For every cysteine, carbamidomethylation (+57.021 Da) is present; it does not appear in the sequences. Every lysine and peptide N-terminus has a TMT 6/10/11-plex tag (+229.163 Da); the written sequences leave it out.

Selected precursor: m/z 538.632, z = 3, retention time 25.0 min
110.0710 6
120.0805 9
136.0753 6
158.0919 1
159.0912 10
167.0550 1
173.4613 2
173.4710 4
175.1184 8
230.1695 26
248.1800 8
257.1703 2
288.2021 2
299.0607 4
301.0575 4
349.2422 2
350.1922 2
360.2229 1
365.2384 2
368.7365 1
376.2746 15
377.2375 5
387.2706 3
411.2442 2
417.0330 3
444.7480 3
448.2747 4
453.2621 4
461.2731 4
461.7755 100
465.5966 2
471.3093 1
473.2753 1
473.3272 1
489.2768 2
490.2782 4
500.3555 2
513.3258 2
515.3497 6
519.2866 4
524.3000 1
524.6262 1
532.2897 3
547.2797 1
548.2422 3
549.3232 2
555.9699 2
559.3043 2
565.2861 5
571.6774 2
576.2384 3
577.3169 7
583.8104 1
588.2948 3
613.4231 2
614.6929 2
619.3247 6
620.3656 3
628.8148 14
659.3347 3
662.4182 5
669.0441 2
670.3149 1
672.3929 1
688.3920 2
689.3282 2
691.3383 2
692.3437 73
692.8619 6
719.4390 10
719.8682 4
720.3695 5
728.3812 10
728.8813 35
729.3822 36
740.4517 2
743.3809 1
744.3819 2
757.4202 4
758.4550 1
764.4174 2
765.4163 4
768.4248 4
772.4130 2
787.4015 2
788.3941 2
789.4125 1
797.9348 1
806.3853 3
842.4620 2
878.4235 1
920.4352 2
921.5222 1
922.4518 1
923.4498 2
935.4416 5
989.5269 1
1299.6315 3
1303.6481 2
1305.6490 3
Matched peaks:
imm(F): 120.0805
imm(W): 159.0912
tag ion: 230.1695
a1: 349.2422
y4-NH3^2+: 360.2229
y4^2+: 368.7365
y1: 376.2746
b1: 377.2375
b2: 448.2747
y5-NH3^2+: 453.2621
y5^2+: 461.7755
y2-NH3: 515.3497
y6^2+: 519.2866
WGFR internal: 547.2797
a3: 549.3232
b3-H2O: 559.3043
b3: 577.3169
y7^2+: 583.8104
y8^2+: 619.3247
y3-NH3: 662.4182
b4: 692.3437
y4-NH3: 719.4390
b5: 878.4235
b6: 935.4416
Interpretation: FAEDWGFRK (confidence 99%)
Elemental formula: C71[13C]8H114N16[15N]2O18
Calculated mass: 1612.8768 Da
Bonds covered: 7 of 8
Organism: Chaetomium thermophilum
Observed mass: 1612.874 Da
Order not shown by the fragments: F7-R8

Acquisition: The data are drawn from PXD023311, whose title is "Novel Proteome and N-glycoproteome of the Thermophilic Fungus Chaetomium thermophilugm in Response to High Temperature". Sample origin: Thermochaetoides thermophila. Digestion protease: trypsin. Fragmentation: HCD; instrument: Q Exactive Plus.